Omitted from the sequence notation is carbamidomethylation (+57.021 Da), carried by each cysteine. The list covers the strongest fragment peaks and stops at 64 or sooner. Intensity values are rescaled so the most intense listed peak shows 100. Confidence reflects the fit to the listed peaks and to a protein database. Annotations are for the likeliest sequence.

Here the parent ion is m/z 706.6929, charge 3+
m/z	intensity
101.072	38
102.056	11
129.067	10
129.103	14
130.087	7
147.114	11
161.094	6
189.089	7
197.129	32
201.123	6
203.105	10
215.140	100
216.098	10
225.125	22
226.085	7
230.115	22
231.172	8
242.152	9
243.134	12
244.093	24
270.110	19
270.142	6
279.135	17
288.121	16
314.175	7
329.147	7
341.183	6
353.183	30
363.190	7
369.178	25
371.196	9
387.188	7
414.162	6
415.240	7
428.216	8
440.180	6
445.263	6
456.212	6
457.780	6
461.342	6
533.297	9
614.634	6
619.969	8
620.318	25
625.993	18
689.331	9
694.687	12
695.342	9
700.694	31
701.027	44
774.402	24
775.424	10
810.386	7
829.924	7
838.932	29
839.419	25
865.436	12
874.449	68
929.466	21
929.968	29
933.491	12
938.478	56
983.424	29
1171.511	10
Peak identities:
mz,ion
147.114,y1 +K
363.190,y3 +SE
533.297,y5 +GI
775.424,y7 +NK
933.491,y9 +GT
774.402,y14 2+
838.932,y15 2+ +E
874.449,y16 2+ +A
938.478,y17 2+ +Q
243.134,b2 +EI
371.196,b3 +Q
129.103,y1-H2O
130.087,y1-NH3
829.924,y15-H2O 2+
865.436,y16-H2O 2+
929.466,y17-H2O 2+
929.968,y17-NH3 2+
225.125,b2-H2O
353.183,b3-H2O
102.056,a1
215.140,a2
700.694,precursor-H2O 3+
701.027,precursor-NH3 3+
201.123,int. IS
216.098,int. TN
242.152,int. IQ
329.147,int. QAE
387.188,int. GISE
101.072,imm(Q)
Ranked matches:
#1 EIQAETDRELGTNKGISEK (almost certain)
Modified residues: none
Explained intensity: 60%
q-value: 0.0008
Protein match: Dynamin-type G domain-containing protein (AXG93_2415s1630, A0A176VW38)
Location: 140-158
Protein's organism: Marchantia polymorpha
Neutral mass: 2117.057 Da

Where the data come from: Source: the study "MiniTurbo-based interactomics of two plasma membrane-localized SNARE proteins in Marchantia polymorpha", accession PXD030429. Species of origin: Marchantia polymorpha. The study sets up miniTurbo-based proximity biotin labelling in the liverwort Marchantia polymorpha, using the plasma membrane SNARE proteins MpSYP12A and MpSYP13B as baits. Streptavidin pulldowns are compared with a Myc co-immunoprecipitation approach to identify candidate interactors of each SNARE. Proteins were digested with trypsin. Measured on Q Exactive (HCD).